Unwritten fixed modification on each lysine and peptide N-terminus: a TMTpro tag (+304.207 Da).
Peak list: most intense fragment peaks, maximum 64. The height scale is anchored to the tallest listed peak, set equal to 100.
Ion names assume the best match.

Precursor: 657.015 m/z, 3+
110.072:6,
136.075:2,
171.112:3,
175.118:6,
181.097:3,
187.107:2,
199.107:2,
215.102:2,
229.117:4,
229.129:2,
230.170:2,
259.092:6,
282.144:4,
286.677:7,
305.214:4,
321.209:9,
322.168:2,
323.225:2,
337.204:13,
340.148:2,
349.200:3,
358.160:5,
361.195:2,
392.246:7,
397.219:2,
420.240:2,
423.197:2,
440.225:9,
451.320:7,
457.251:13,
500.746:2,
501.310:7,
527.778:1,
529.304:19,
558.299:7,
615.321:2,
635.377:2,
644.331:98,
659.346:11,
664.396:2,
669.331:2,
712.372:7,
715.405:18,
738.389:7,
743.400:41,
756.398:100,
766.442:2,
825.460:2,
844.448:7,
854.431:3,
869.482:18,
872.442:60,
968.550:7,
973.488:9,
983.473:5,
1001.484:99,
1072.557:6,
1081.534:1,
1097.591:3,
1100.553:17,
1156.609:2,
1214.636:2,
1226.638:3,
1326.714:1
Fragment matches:
y1: 175.12
y4: 457.25
y4++: 229.13
y5: 558.30
y6: 659.35
y7: 756.40
y8: 869.48
y9: 968.55
y10: 1097.59
y11: 1226.64
b1: 392.25
b2: 529.30
b3: 644.33
b4: 743.40
b5: 872.44
b6: 1001.48
b7: 1100.55
y4-NH3: 440.23
y7-H2O: 738.39
b5-H2O: 854.43
b6-H2O: 983.47
a2: 501.31
a4: 715.41
a5: 844.45
a6: 973.49
a7: 1072.56
int PT-CO: 171.11
int PT-H2O: 181.10
int DV-CO: 187.11
int PT: 199.11
int DV: 215.10
int VE: 229.12
int EE: 259.09
int VEE-H2O: 340.15
int VEE: 358.16
imm. H: 110.07
tag ion: 305.21
Assignment: SHDVEEVLPTTPANR (prob. 99%)
Modifications: only the fixed ones | Molecular formula: C78[13C]7H138N22[15N]2O29 | Calculated monoisotopic mass: 1968.0237 Da | Bond coverage: 12 of 14 | Order not shown by the fragments: P12-N14

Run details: The sample material stems from Mus musculus. Sample details: strain: C57BL/6J; genotype: wild type; mixed in run: ages 6, 15, 24 and 30 months. Protease for the digest: trypsin. The mass spectrometer used for acquisition was Orbitrap Fusion Lumos.